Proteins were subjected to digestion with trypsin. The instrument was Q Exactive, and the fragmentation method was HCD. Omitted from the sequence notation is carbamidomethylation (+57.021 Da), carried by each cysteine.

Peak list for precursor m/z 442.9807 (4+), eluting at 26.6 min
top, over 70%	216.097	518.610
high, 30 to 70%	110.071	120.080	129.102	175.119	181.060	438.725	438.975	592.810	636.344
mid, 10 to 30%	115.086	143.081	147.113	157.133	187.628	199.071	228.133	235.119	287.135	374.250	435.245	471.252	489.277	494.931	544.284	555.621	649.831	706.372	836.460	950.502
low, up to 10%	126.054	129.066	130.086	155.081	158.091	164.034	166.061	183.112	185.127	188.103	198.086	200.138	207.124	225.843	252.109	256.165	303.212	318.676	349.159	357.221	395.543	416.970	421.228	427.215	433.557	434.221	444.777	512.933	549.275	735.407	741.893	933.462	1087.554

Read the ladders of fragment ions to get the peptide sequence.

The 4+ precursor at m/z 442.9807 corresponds to a neutral mass of 1767.894 Da.

y series, C-terminal residue first, counted from water plus a proton (19.018):
y1 175.119: +156.101 = R
y2 303.212: +128.093 = K
y3 374.250: +71.038 = A
y4 489.277: +115.027 = D
y5 636.344: +147.067 = F
y6 735.407: +99.063 = V
y7 836.460: +101.053 = T
y8 950.502: +114.042 = N
y9 1087.554: +137.052 = H
Intact peptide (MH+) less the final y ion: 681.35 = a stretch of undetermined residues

With a proton (1.007) as the starting point, the b ladder from the N-terminus reads:
b2 216.097: +215.090 = a gap, perhaps N + T, or Q + S
b3 287.135: +71.038 = A
b5 471.252: +184.117 = a gap, perhaps A + L/I

b 471.252 plus y 1087.554 differs from the neutral mass plus two protons by 211.10 = a gap, perhaps N + P

Reading, N- to C-terminus: <gap 215.090>A<gap 184.117><gap 211.10>HNTVFDAKR (unresolved stretches are given as masses).

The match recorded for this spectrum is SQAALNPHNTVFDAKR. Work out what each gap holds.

SQ weighs 215.091, for the gap of 215.090.
AL weighs 184.121, for the gap of 184.117.
NP weighs 211.096, for the gap of 211.10.
Whole peptide: calculated 1767.902 Da, measured 1767.894.

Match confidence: 99%
Marked peaks: 518.610 y14+++; 216.097 b2+; 110.071 imm(H); 592.810 y10++; 175.119 y1+; 438.725 prec-NH3++++; 438.975 prec-NH3++++ iso1; 636.344 y5+; 120.080 imm(F); 187.628 y3++; 950.502 y8+; 115.086 int AA-CO; 544.284 y9++; 374.250 y3+; 235.119 int PH; 494.931 y13+++; 489.277 y4+; 157.133 int AL-CO; 706.372 y12++; 143.081 int AA; 649.831 y11++; 471.252 b5+; 836.460 y7+; 199.071 b2-NH3+; 228.133 int LN; 287.135 b3+; 252.109 int HN; 303.212 y2+; 207.124 int PH-CO; 735.407 y6+; 395.543 y10+++; 433.557 y11+++; 188.103 a2+; 549.275 int PHNTV; 256.165 int AAL; 185.127 int AL; 318.676 y5++; 741.893 y13++; 200.138 int AK; 349.159 int NPH; 198.086 b2-H2O+; 1087.554 y9+; 357.221 y3-NH3+; 158.091 y1-NH3+